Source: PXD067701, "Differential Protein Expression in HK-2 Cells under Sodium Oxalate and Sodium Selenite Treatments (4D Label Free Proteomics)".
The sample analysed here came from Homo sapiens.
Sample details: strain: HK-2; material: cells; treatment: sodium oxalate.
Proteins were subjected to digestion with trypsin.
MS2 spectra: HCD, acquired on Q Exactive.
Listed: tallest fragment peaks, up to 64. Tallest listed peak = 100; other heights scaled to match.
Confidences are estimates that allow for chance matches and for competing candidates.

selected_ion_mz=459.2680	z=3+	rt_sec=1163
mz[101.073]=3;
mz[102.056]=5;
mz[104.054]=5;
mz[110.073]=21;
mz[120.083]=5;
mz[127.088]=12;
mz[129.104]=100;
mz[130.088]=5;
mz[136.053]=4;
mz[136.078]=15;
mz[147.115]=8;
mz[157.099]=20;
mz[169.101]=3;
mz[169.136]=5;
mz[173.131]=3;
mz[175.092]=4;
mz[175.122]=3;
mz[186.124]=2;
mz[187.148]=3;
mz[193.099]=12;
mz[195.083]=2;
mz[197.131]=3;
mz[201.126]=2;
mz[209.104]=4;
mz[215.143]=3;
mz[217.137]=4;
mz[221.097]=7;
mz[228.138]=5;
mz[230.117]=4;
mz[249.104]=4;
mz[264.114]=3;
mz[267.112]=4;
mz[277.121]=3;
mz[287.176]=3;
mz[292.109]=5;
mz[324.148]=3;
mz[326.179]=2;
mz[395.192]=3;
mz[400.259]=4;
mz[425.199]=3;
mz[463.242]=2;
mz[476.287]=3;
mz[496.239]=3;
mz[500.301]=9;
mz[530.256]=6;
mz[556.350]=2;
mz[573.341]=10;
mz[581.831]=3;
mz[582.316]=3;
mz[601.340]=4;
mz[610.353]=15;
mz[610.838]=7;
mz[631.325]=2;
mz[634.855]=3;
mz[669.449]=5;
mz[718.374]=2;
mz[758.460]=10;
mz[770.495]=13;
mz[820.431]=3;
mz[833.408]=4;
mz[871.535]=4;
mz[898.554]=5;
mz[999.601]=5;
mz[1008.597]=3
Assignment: GVGYTQTLRPGVK
Est. probability: 99%
PTMs: none
Molecular formula: C61H102N18O18
Calculated monoisotopic mass: 1374.7619 Da
Precursor error: +14.7 ppm
Matched intensity: 54%
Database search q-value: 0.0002
Protein match: Non-selective voltage-gated ion channel VDAC2 (VDAC2, P45880)
Location: 255-267
Residues the ladder does not order: G1-V2, P10-V12
Peak assignments:
immonium Q: 101.07
a2: 129.10
y1-NH3: 130.09
immonium Y: 136.08
y1: 147.12
b2: 157.10
a3: 186.12
int TL-CO: 187.15
int TL-H2O: 197.13
int TL: 215.14
int TQ: 230.12
y4: 400.26
y9++: 500.30
y5: 556.35
y10++: 581.83
y11-H2O++: 601.34
y11++: 610.35
y6: 669.45
y7: 770.50
b8: 820.43
y8: 898.55
y9: 999.60